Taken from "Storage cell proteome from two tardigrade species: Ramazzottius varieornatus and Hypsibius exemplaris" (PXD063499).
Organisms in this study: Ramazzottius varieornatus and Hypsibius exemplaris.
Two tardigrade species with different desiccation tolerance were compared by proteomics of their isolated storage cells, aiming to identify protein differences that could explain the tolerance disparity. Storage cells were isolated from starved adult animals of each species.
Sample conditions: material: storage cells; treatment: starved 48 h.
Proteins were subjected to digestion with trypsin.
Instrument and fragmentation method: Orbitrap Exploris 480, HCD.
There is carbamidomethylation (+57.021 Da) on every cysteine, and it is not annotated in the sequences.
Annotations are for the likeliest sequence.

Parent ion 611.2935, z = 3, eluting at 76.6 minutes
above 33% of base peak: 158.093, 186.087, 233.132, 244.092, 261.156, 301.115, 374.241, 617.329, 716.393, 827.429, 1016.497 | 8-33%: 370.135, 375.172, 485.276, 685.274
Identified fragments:
261.156,y2+ +NK
374.241,y3+ +L
617.329,y5+ +DQ
716.393,y6+ +V
1016.497,y9+ +GDQ
186.087,b2+ +NA
301.115,b3+ +D
485.276,y4-NH3+
827.429,y7-NH3+
370.135,b4-H2O+
685.274,b7-H2O+
158.093,a2+
244.092,internal-DQ
Peptide: NADSVSELGDQVDQLNK
Probability: 0.90
Modifications: none
Formula: C74H122N22O32
Calculated mass: 1830.8595 Da
Precursor error: -0.5 ppm
Backbone bonds with an ion: 7 of 16
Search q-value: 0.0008
Taxon: Hypsibius exemplaris
Order not fixed by the main ion series: N1-A2, S4-L8, G9-Q11, D13-Q14, N16-K17